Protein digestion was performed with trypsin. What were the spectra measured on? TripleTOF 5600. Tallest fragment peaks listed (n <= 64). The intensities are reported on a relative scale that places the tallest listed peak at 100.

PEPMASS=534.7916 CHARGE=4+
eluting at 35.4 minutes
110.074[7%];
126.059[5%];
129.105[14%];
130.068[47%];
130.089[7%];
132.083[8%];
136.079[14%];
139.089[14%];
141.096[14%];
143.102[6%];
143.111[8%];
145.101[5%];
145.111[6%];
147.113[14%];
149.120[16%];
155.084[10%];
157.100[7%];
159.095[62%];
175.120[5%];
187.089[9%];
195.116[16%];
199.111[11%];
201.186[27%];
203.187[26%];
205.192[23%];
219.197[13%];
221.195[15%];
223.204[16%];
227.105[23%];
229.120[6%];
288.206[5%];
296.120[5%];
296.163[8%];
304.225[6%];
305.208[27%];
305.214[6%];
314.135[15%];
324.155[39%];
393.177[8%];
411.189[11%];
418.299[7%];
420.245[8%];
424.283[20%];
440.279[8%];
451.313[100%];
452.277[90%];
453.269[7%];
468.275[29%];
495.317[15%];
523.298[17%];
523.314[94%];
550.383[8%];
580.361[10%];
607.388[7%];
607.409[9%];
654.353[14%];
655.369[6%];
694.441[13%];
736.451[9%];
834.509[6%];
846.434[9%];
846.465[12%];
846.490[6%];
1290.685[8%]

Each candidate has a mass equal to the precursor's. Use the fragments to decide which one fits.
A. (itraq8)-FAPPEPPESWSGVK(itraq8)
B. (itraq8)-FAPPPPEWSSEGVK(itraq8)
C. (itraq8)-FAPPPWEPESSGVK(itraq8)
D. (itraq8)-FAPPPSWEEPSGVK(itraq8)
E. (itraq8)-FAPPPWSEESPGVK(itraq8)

A, sequence (itraq8)-FAPPEPPESWSGVK(itraq8). How many b and y ions match? 8 for A, 6 for B, 6 for C, 6 for D and 5 for E.

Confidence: secure
Peak annotations: tag ion (305.208) | PPE internal (324.155) | a1 (424.283) | y1 (451.313) | b1 (452.277) | a2 (495.317) | b2 (523.314) | y2 (550.383) | y3 (607.409) | y4 (694.441) | b5 (846.465) | y9 (1290.685)